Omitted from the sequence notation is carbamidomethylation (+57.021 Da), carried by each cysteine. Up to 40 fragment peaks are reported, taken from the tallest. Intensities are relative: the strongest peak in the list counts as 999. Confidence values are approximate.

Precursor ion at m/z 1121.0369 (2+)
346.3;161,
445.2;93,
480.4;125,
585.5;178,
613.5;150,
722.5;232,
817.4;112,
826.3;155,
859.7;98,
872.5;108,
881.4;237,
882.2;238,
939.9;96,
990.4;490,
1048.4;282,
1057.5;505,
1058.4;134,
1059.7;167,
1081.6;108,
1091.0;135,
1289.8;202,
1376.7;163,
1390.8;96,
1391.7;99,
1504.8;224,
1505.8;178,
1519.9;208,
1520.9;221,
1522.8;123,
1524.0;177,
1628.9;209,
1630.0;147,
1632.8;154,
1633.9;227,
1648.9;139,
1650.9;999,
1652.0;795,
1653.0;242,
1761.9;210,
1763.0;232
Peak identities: 346.3 -> b3-H2O, 445.2 -> b4-H2O, 480.4 -> y4, 722.5 -> y6, 826.3 -> y14++, 859.7 -> y7, 990.4 -> y17++, 1048.4 -> b18++, 1289.8 -> y11, 1390.8 -> y12, 1391.7 -> y12 iso1, 1519.9 -> b13, 1520.9 -> b13 iso1, 1632.8 -> y14-H2O, 1633.9 -> y14-NH3, 1648.9 -> b14, 1650.9 -> y14, 1652.0 -> y14 iso1, 1761.9 -> b15, 1763.0 -> b15 iso1
ID: YVTVQPYTSQSKDEIGFEK with a sodium ion in place of a proton (+21.982 Da); the site is not settled 0.90
From protein: SH3 and PX domain-containing protein 2A (SH3PXD2A, Q5TCZ1)

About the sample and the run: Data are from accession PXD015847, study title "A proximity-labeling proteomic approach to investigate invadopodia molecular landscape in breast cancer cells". This one is from Homo sapiens. Sample details: strain: MDA-MB-231; material: cells; extract: avidin pulldown of biotinylated proteins. Cleavage enzyme: trypsin. Tandem mass spectra were obtained on LTQ Orbitrap Velos. Expect fragment mass errors of up to 0.5 m/z.